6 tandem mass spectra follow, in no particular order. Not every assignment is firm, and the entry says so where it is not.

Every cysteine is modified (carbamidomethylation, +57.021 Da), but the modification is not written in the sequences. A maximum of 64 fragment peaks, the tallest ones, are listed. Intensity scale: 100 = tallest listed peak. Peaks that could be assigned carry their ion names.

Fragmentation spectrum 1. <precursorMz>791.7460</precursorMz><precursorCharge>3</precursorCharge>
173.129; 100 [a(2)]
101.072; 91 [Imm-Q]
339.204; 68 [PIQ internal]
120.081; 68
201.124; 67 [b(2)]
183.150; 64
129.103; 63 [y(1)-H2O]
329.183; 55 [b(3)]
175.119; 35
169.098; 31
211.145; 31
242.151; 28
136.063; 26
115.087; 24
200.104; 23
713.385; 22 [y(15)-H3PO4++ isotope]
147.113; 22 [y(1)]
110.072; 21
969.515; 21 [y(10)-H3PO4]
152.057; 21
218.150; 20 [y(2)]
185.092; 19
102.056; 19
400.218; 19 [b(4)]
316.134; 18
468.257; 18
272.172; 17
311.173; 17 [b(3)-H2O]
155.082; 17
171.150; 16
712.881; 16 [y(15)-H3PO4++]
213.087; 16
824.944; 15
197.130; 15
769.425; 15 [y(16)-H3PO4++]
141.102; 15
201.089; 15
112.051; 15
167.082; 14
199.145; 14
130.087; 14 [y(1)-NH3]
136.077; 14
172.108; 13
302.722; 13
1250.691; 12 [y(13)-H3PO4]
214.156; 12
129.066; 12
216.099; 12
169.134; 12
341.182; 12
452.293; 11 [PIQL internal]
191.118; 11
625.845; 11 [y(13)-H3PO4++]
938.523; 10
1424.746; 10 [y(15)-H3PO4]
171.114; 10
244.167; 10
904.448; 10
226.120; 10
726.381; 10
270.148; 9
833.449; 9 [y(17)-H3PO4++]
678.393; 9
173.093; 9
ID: SLQAPIQLSSPAIPRPSSS(+79.97)SAAK (confidence 30%); SLQAPIQLSSPAIPRPSS(+79.97)SSAAK (confidence 30%); SLQAPIQLSSPAIPRPS(+79.97)SSSAAK (confidence 25%); SLQAPIQLSSPAIPRPSSSS(+79.97)AAK (confidence 20%)
Observed mass: 2372.216 Da

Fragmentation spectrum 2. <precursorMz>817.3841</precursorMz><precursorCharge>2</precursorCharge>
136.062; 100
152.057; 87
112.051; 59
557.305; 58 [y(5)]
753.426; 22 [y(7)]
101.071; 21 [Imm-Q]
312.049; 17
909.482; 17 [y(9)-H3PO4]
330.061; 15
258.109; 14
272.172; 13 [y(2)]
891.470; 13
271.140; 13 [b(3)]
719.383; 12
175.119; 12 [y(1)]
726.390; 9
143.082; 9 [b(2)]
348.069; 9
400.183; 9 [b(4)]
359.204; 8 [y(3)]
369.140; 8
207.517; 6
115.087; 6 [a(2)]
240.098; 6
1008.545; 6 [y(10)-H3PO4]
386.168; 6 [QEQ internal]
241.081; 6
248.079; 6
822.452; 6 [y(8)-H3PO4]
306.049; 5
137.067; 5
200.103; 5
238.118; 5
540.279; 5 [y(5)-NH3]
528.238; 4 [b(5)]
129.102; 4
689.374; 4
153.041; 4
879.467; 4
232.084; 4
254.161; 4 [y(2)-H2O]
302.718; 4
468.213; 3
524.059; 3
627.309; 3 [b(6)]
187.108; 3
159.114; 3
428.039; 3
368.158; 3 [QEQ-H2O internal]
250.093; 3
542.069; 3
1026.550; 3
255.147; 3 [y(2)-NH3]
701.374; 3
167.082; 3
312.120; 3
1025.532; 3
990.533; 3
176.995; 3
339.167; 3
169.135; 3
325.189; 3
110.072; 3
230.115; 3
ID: AAQEQVSS(+79.97)PVPTSPR (confidence 80%); AAQEQVS(+79.97)SPVPTSPR (confidence 20%)
Observed mass: 1632.754 Da

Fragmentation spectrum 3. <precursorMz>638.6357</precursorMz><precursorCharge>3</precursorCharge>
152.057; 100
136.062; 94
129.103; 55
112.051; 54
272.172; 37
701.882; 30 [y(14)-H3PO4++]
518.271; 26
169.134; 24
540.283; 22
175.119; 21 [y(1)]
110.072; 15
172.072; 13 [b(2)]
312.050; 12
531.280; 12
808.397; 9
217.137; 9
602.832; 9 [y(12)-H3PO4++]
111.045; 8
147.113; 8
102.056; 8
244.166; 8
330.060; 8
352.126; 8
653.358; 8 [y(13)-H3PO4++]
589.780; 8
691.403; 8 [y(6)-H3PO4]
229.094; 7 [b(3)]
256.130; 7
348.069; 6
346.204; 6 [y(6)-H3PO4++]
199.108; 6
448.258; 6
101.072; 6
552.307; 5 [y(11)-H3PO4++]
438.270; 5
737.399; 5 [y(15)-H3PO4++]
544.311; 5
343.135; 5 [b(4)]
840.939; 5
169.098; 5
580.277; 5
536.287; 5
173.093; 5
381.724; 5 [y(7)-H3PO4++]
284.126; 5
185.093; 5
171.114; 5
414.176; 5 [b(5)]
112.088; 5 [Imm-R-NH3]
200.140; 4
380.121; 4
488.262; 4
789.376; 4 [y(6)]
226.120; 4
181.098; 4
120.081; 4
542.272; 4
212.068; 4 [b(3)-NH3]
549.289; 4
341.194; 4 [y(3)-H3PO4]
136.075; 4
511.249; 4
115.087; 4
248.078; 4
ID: NGGNAPTTGNAVAPPRPS(+79.97)R (confidence 99%)
Modified residues: phosphorylation on S18 | Monoisotopic mass: 1912.8905 Da | Mass error: -2.7 ppm | Observed mass: 1912.885 Da | Residues whose order the peaks leave open: N1-G2, P6-A13, P14-S18

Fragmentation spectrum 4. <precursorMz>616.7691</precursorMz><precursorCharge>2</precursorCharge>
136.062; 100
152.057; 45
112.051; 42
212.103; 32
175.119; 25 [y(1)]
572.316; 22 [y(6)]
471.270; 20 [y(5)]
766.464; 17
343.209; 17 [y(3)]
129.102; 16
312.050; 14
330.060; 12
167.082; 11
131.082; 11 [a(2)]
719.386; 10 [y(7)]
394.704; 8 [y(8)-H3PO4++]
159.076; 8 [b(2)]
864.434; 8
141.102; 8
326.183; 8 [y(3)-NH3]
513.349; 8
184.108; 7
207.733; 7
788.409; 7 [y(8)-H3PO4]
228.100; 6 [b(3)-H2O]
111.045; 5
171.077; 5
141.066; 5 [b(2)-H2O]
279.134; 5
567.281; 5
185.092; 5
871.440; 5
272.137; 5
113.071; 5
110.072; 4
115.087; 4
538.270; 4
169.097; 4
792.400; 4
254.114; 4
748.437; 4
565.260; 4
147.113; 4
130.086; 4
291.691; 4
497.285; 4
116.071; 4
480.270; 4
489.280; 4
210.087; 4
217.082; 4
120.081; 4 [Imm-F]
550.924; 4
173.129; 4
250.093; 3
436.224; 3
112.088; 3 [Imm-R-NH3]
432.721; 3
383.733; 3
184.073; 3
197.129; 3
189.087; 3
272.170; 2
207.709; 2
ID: GTSTS(+79.97)FTGAPAR (confidence 85%); GTS(+79.97)TSFTGAPAR (confidence 5%); GTST(+79.97)SFTGAPAR (confidence 5%)
Modified residues: phosphorylation on S5 | Monoisotopic mass: 1231.5234 Da | Mass error: +0.2 ppm | Observed mass: 1231.524 Da | Residues whose order the peaks leave open: G1-T2, S3-S5, G8-A9, P10-A11

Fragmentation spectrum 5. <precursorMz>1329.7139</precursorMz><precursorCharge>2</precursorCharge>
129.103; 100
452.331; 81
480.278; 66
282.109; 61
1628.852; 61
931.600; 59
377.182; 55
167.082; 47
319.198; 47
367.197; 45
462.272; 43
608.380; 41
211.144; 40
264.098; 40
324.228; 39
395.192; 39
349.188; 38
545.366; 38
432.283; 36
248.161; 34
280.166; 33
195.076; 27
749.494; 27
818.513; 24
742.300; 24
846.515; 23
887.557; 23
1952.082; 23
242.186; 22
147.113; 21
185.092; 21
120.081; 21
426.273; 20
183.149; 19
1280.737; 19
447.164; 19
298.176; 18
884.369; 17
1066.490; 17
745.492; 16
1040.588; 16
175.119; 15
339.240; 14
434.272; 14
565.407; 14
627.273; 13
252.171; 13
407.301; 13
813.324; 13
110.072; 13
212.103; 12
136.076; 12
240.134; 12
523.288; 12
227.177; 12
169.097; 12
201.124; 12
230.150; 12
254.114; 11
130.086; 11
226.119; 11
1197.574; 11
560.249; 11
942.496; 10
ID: none found
Observed mass: 2657.413 Da

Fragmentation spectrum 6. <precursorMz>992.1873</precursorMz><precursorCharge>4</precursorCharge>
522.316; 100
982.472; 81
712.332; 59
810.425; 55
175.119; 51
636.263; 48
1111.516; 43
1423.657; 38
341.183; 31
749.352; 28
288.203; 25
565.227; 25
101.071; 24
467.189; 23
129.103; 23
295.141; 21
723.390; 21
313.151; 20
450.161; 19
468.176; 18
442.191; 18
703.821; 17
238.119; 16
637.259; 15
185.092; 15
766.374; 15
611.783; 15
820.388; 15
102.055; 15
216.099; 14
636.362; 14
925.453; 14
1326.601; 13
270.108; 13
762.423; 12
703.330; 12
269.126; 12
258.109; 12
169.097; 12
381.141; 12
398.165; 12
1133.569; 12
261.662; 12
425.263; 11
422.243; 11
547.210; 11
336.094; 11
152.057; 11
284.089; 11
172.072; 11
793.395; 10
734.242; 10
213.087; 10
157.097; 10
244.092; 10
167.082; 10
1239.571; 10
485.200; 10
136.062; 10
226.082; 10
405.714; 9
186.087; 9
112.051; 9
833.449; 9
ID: unassigned
Observed mass: 3964.720 Da

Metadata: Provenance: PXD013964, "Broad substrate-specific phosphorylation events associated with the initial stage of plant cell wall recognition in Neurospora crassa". Sample species: Neurospora crassa. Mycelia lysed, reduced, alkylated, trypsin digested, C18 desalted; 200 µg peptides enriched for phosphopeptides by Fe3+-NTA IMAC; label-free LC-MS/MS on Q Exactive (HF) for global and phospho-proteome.